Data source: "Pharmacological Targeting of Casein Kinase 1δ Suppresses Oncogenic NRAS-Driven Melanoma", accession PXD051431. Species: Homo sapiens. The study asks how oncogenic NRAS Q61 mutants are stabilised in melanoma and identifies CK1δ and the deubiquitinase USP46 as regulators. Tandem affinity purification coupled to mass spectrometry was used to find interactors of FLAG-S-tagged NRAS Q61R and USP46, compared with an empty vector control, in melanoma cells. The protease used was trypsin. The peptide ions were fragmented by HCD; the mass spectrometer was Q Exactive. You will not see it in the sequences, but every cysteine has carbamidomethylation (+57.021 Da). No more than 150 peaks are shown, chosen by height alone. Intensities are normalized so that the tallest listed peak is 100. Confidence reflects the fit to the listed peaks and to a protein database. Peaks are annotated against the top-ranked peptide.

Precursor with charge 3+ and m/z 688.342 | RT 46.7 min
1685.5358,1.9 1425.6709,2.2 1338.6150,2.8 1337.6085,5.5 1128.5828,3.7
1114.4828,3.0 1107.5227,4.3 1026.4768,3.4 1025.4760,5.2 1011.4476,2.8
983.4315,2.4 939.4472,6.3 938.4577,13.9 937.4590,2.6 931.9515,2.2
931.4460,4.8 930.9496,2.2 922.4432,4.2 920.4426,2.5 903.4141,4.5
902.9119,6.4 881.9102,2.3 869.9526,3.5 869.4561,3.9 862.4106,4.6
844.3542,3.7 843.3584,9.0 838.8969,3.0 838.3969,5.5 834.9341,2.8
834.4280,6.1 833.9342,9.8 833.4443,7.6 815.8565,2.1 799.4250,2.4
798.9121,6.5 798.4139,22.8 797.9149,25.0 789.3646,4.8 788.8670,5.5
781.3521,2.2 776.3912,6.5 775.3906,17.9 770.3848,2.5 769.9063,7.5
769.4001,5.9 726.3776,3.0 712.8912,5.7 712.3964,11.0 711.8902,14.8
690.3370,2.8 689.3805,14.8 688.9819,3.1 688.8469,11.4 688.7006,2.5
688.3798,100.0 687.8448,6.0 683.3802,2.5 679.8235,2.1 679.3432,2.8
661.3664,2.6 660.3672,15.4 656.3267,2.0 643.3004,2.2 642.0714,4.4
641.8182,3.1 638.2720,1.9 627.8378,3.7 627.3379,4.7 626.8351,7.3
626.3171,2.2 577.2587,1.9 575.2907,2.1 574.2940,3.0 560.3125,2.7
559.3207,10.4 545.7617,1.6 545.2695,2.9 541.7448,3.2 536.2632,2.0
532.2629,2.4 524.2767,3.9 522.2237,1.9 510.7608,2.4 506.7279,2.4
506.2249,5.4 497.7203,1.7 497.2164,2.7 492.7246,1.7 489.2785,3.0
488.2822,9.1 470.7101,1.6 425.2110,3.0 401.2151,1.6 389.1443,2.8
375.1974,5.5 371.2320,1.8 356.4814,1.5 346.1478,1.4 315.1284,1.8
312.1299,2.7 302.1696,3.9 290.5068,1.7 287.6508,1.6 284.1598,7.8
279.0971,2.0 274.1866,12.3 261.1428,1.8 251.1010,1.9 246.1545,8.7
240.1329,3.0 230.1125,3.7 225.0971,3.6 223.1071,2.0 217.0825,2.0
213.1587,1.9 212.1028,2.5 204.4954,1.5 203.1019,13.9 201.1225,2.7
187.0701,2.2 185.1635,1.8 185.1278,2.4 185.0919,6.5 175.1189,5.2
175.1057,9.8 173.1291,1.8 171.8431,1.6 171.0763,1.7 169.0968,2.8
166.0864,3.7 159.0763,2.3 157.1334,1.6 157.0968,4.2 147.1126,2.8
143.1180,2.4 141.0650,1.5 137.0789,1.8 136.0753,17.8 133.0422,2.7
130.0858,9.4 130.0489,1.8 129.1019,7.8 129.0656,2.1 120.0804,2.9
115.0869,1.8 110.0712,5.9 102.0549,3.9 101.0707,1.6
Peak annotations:
175.1189 y_1
246.1545 y_2
375.1974 y_3
488.2822 y_4
559.3207 y_5
660.3672 y_6
775.3906 y_7
938.4577 y_8
1025.4760 y_9
1337.6085 y_12
781.3521 y_14^2+
930.9496 y_17^2+
203.1019 b_2
302.1696 b_3
726.3776 b_7
937.4590 b_9
922.4432 y_17-17^2+
185.0919 b_2-18
284.1598 b_3-18
920.4426 b_9-17
510.7608 b_10-18^2+
1107.5227 b_11-18
175.1057 a_2
312.1299 internal-SHS
425.2110 internal-ISHS
102.0549 imm(E)
110.0712 imm(H)
136.0753 imm(Y)
137.0789 imm(Y) iso1
661.3664 y_6 iso1
776.3912 y_7 iso1
931.4460 y_17^2+ iso1
931.9515 y_17^2+ iso2
1026.4768 y_9 iso1
1338.6150 y_12 iso1
Peptide call: TTVISHSPNTSYDTALEAR, probability 0.99
Modified residues: none; Chemical formula: C87H139N25O33; Theoretical neutral mass: 2061.9967 Da; Share of listed intensity explained: 28%; Bonds covered: 14 of 18; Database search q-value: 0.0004; Protein: Angiomotin (AMOT, Q4VCS5); Taxon: Homo sapiens; Precursor neutral mass: 2062.004 Da; Cleavage: one end was not made by the enzyme; Residues the ladder does not order: I4-S5, H6-S7, P8-N9